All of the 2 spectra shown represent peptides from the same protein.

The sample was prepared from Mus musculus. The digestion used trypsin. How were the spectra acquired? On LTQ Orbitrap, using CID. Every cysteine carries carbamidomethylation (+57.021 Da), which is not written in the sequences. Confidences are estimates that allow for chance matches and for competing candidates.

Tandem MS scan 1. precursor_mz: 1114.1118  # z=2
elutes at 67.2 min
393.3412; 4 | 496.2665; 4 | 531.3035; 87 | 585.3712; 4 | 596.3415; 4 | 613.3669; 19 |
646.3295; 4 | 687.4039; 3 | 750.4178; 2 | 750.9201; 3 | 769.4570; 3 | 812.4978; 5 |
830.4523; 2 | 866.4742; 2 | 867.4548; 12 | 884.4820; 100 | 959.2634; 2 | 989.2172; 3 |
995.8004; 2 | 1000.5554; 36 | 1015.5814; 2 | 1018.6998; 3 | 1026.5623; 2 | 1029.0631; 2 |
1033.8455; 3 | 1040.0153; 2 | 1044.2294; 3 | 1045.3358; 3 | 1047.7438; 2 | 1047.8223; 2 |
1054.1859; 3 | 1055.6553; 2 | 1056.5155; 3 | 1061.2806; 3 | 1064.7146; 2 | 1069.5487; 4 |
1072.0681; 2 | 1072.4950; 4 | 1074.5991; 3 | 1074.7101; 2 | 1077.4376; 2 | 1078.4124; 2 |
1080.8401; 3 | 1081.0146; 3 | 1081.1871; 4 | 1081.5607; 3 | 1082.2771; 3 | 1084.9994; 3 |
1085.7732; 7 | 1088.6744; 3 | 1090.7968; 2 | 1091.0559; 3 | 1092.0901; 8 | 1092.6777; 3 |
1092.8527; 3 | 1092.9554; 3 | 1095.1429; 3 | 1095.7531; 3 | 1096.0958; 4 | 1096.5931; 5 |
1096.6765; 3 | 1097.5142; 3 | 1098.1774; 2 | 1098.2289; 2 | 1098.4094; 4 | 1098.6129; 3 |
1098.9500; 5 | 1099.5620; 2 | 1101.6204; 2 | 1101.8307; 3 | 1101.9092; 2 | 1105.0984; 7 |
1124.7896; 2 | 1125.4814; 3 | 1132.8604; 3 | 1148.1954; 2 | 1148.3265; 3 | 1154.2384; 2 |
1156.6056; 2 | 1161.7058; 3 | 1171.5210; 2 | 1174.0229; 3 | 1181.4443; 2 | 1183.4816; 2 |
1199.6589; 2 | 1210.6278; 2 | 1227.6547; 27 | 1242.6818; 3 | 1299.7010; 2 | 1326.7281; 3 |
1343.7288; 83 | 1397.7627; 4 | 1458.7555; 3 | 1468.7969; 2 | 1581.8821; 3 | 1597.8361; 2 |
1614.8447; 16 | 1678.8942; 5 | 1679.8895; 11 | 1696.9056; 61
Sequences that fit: {"RLITEGVDTLEGLALDWIGR": "near certain, 99%"}
Ions assigned: 884.4820 [b8] | 531.3035 [y4] | 1343.7288 [y12] | 1696.9056 [b16] | 1000.5554 [y9] | 1227.6547 [b11] | 613.3669 [b5] | 1614.8447 [y15] | 867.4548 [b8-NH3] | 1679.8895 [b16-NH3] | 1105.0984 [parent-H2O++] | 1678.8942 [b16-H2O] | 1397.7627 [b13] | 646.3295 [y5] | 585.3712 [a5] | 596.3415 [b5-NH3] | 1458.7555 [y13] | 1581.8821 [b15] | 1242.6818 [y11] | 1098.6129 [b10] | 769.4570 [b7] | 1468.7969 [b14] | 1210.6278 [b11-NH3] | 866.4742 [b8-H2O] | 1199.6589 [a11] | 830.4523 [y7]

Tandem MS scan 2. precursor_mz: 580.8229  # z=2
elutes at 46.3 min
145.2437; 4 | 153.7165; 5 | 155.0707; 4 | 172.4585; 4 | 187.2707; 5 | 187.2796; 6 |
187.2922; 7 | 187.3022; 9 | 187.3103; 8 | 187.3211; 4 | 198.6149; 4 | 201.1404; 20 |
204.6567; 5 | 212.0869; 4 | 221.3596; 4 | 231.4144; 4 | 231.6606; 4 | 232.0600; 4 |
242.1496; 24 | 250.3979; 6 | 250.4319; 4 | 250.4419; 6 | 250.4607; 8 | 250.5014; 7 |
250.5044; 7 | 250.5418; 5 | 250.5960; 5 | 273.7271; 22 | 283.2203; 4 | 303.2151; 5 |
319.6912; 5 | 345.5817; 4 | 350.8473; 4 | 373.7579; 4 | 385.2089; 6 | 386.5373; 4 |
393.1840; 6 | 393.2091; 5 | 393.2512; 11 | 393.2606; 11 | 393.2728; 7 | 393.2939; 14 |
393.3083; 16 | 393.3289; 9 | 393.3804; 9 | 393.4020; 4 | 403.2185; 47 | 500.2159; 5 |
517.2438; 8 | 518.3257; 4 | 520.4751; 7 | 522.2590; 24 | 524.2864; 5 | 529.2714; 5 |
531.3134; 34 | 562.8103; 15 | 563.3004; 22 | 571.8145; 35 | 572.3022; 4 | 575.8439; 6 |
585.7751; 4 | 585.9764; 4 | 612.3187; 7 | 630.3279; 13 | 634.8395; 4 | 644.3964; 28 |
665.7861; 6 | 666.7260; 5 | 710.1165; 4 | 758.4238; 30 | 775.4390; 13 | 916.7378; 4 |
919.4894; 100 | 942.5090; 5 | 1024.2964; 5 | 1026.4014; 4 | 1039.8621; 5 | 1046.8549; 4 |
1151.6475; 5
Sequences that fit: {"LQGSMLKPSSL": "near certain, 99%"}
Ions assigned: 919.4894 [y9] | 403.2185 [y4] | 571.8145 [parent-H2O++] | 531.3134 [y5] | 758.4238 [b7] | 644.3964 [y6] | 242.1496 [b2] | 775.4390 [y7] | 630.3279 [b6] | 517.2438 [b5] | 612.3187 [b6-H2O] | 385.2089 [y4-H2O] | 500.2159 [b5-NH3] | 942.5090 [b9] | 572.3022 [parent-NH3++]

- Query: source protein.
  Pro-epidermal growth factor (Egf, P01132).

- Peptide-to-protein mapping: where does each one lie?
  RLITEGVDTLEGLALDWIGR (554-573), LQGSMLKPSSL (727-737).

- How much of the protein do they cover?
  3% coverage, from 31 of 1217 residues.